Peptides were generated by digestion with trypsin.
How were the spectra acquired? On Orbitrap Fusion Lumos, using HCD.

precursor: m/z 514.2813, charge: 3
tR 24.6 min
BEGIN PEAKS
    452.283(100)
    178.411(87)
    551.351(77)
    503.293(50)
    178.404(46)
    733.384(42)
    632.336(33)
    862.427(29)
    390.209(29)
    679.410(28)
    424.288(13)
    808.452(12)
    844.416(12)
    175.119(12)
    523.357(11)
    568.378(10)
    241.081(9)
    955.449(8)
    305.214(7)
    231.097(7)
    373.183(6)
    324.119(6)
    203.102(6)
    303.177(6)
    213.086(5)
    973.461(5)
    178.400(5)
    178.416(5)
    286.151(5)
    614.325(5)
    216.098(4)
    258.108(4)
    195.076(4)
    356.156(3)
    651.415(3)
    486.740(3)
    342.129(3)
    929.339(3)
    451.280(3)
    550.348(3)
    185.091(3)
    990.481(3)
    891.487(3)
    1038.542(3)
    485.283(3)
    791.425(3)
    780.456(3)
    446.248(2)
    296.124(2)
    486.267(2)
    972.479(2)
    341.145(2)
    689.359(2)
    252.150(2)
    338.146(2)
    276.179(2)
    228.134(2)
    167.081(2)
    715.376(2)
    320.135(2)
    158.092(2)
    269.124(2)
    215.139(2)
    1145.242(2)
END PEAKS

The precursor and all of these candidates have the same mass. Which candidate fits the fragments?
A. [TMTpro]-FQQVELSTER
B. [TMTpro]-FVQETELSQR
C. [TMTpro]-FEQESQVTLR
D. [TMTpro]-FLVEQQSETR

B, peptide [TMTpro]-FVQETELSQR.

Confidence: 99%
Interpreted peaks:
158.092 y1-NH3
175.119 y1
203.102 ET-CO internal
213.086 ET-H2O internal
216.098 SQ internal
228.134 VQ internal
231.097 ET internal
252.150 y4++
258.108 QE internal
286.151 y2-NH3
303.177 y2
305.214 whole tag
373.183 y3-NH3
390.209 y3
424.288 a1
452.283 b1
485.283 y4-H2O
486.267 y4-NH3
486.740 y8-H2O++
503.293 y4
523.357 a2
551.351 b2
614.325 y5-H2O
632.336 y5
651.415 a3
679.410 b3
715.376 y6-H2O
733.384 y6
780.456 a4
791.425 b4-NH3
808.452 b4
844.416 y7-H2O
862.427 y7
891.487 b5-H2O
972.479 y8-H2O
973.461 y8-NH3
990.481 y8
1038.542 b6